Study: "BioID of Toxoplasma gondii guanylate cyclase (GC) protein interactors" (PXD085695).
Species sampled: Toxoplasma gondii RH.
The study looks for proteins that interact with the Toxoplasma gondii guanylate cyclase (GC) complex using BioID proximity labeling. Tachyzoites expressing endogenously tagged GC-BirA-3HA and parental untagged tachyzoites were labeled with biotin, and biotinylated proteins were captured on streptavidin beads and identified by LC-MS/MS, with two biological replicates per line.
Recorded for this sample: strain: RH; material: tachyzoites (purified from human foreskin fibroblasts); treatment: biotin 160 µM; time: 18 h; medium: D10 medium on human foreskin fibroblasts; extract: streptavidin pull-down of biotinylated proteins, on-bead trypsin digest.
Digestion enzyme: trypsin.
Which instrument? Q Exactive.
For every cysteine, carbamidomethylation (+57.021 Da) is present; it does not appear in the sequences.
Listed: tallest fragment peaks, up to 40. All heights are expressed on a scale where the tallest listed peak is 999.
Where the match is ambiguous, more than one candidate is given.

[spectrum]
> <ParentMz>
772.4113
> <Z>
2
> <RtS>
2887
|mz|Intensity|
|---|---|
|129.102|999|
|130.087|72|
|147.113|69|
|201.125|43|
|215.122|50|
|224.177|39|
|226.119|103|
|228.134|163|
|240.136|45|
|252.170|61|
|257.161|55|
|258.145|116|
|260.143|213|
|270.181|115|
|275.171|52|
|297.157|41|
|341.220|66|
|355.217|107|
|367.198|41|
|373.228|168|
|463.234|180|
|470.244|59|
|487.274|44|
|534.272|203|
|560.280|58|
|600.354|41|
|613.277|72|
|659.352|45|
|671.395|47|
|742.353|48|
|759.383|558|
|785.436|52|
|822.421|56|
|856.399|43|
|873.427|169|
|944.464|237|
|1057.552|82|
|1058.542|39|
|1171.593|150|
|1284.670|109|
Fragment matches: 147.113 y1+ +K | 275.171 y2+ +Q | 463.234 y4+ +GM | 534.272 y5+ +A | 759.383 y7+ +PQ | 873.427 y8+ +N | 944.464 y9+ +A | 1057.552 y10+ +L | 1171.593 y11+ +N | 1284.670 y12+ +L | 260.143 b2+ +MK | 373.228 b3+ +L | 487.274 b4+ +N | 600.354 b5+ +L | 671.395 b6+ +A | 785.436 b7+ +N | 129.102 y1-H2O+ | 130.087 y1-NH3+ | 257.161 y2-H2O+ | 258.145 y2-NH3+ | 742.353 y7-NH3+ | 856.399 y8-NH3+ | 355.217 b3-H2O+ | 470.244 b4-NH3+ | 226.119 int. PQ | 228.134 int. LN | 297.157 int. PQA | 341.220 int. LNL | 613.277 int. PQAGMQ
Proposed peptide: MKLNLANPQAGMQK
Conf.: 0.99
Close rivals: -
Modified residues: none
Chemical formula: C65H114N20O19S2
Monoisotopic mass: 1542.8011 Da
Error: +4.5 ppm
Backbone bonds with an ion: 10 of 13
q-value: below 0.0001
Protein's organism: Toxoplasma gondii
Neutral mass: 1542.808 Da